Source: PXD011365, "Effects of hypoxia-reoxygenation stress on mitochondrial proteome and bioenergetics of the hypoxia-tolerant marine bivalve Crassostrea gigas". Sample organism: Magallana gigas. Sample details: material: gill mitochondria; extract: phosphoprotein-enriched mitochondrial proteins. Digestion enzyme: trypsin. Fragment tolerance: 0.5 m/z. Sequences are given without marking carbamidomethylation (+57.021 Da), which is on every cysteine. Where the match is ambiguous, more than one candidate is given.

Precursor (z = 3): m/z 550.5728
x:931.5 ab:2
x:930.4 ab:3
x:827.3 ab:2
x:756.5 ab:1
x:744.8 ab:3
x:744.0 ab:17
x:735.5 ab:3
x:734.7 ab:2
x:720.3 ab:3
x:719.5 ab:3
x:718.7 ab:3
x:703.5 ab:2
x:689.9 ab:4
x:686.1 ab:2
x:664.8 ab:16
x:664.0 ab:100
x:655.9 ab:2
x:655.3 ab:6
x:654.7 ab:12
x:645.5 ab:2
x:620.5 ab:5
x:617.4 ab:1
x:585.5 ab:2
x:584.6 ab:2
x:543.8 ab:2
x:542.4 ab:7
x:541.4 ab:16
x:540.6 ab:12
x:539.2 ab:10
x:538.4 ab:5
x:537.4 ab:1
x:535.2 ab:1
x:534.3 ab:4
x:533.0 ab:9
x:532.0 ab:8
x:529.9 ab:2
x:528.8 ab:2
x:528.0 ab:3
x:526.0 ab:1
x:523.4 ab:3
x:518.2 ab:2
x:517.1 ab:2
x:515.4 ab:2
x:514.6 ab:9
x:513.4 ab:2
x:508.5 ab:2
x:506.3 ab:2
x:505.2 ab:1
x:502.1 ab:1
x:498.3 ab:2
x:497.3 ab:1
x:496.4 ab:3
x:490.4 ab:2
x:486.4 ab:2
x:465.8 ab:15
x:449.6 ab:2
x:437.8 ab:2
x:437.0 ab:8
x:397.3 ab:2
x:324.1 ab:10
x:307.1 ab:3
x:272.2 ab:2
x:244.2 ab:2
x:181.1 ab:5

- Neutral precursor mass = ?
  The expression (m/z − 1.00728) × 3 evaluates to 1648.697 Da.

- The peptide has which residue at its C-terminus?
  Lysine, i.e. K.

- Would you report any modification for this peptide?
  Negative.

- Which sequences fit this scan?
  - YCSATHPTDCNVPK, firm

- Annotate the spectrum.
  244.2 [y2], 324.1 [b2], 465.8 [y8++], 517.1 [b9++], 534.3 [y9++], 620.5 [y11++], 654.7 [b11++ or y12-H2O++], 664.0 [y12++], 720.3 [b6], 744.0 [y13++], 930.4 [y8], 931.5 [y8 iso1]

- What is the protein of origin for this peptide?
  Phosphatidylinositol 3-kinase regulatory subunit alpha (CGI_10026383, K1QRS6), residues 254 to 267; the same sequence is also encoded elsewhere (other genes: 1).

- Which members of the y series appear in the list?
  y2, y8, y9, y11, y12 and y13.

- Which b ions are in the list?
  b2, b6 and b9.

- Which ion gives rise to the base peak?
  That peak, m/z 664.0, is y12++: the last 12 residues (SATHPTDCNVPK), charge 2+.